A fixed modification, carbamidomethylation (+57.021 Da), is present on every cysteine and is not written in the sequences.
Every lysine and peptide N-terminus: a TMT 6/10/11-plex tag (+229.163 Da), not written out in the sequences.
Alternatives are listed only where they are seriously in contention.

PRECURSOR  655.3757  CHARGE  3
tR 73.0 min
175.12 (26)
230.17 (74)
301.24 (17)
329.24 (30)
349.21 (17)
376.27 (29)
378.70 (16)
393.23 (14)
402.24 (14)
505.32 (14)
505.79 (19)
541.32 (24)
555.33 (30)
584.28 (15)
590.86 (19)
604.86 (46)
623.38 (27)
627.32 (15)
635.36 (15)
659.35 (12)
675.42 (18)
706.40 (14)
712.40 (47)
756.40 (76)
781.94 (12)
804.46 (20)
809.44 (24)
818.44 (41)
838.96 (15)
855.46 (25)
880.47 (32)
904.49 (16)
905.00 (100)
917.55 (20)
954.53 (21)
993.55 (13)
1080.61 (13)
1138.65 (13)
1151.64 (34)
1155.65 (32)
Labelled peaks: 175.12 y1 | 230.17 intact tag | 301.24 a1 | 329.24 b1 | 349.21 b4^2+ | 378.70 y6^2+ | 402.24 y3 | 505.79 b7^2+ | 541.32 b3 | 555.33 b8^2+ | 604.86 b9^2+ | 659.35 y5 | 712.40 y12^2+ | 756.40 y6 | 781.94 b12^2+ | 809.44 b5-NH3 | 818.44 y14^2+ | 838.96 b13^2+ | 855.46 y7 | 880.47 b6-NH3 | 954.53 y8 | 993.55 b7-NH3 | 1138.65 y10
Hits:
1. VPDREALVVPQENIR, probability 99%
Mods: only the fixed ones; Chemical formula: C83[13C]4H147N24[15N]O26; Monoisotopic mass: 1963.1054 Da; Backbone bonds with an ion: 11 of 14; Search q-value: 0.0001; Source protein: Medium-chain acyl-CoA ligase ACSF2, mitochondrial (ACSF2, A0ABI8ADC0); Protein positions: 57-71; Species: Felis catus; Neutral mass: 1963.105 Da; Order not fixed by the main ion series: P2-D3, A6-L7, Q11-E12

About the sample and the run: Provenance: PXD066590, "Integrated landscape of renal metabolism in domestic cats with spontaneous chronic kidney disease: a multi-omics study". Material from Felis catus was analysed. Recorded for this sample: material: kidney cortex. Proteins were cut into peptides with trypsin. Spectra from Orbitrap Fusion Lumos.